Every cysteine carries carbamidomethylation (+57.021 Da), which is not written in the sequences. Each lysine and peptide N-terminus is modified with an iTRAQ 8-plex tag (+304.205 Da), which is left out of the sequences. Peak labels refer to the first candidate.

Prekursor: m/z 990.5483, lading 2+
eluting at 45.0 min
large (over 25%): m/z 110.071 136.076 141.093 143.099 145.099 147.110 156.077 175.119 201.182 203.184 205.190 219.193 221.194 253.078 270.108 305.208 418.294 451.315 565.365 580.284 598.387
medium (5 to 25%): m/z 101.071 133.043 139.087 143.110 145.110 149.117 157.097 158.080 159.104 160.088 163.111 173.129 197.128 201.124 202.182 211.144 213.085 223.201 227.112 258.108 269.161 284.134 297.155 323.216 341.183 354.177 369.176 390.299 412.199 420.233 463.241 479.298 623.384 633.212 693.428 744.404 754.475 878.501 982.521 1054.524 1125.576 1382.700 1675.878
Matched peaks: 451.315 y1 | 598.387 y2 | 754.475 y4 | 418.294 b1 | 565.365 b2 | 693.428 b3 | 1054.524 b6 | 1125.576 b7 | 1382.700 b10 | 390.299 a1 | 101.071 Imm-Q | 133.043 Imm-C(cam)
Likeliest peptide: LFQCSNATGVFK
Confidence in the match: 0.99
Molecular formula: C75[13C]14H142N22[15N]2O24S
Calculated monoisotopic mass: 1979.0760 Da
Precursor mass error: +3.1 ppm
Matched intensity: 21%
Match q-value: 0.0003
Protein: Gelsolin-like domain-containing protein (C7M84_002399, A0A423TR03)
Location: 221-232
Protein's organism: Penaeus vannamei
Observed mass: 1979.082 Da

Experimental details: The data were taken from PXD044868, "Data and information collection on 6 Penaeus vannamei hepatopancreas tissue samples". Source organism: Penaeus vannamei. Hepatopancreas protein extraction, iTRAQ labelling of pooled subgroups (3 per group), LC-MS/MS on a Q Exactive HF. Sample conditions: material: hepatopancreas; treatment: white spot syndrome virus infection; time: 12 h post infection. Digest: trypsin. Note that the instrument was Q Exactive HF.